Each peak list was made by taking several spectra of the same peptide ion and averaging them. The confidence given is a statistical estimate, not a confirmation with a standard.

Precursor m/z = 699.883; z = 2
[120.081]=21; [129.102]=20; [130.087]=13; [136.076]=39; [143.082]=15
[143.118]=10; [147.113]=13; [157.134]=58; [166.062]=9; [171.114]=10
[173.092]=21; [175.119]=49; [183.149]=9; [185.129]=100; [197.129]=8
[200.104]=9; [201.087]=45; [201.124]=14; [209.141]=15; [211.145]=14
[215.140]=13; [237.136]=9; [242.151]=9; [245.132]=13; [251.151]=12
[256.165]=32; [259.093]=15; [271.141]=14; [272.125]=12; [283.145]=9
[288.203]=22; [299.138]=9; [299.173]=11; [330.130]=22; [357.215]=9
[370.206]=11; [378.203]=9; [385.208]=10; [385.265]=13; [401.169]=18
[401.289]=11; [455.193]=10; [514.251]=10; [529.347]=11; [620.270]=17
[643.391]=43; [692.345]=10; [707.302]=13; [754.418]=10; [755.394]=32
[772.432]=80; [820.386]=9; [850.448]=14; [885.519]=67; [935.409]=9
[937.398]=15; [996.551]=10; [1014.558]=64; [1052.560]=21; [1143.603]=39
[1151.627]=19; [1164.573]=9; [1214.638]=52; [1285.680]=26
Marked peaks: int(AA) = 143.08, a2 = 157.13, int(AE-CO) = 173.09, y1 = 175.12, b2 = 185.13, int(AE) = 201.09, int(QL) = 242.15, b3 = 256.17, int(EE) = 259.09, int(AAE) = 272.13, y2 = 288.20, int(AEE) = 330.13, a4 = 357.22, y6-NH3^2 = 378.20, b4 = 385.21, int(AAEE) = 401.17, y3 = 401.29, b5 = 514.25, y4 = 529.35, y5 = 643.39, y6-H2O = 754.42, y6 = 772.43, y7 = 885.52, y8-H2O = 996.55, y8 = 1014.56, y9 = 1143.60, y10 = 1214.64, y11 = 1285.68
Best candidate: IAAEEIENQLLR, probability 99%
PTMs: none | Formula: C60H103N17O21 | Intensity explained: 64% | Cleavages seen: 11 of 11 | Order not fixed by the main ion series: none

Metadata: Sample source (organism): Escherichia coli. The experiment used HCD for fragmentation.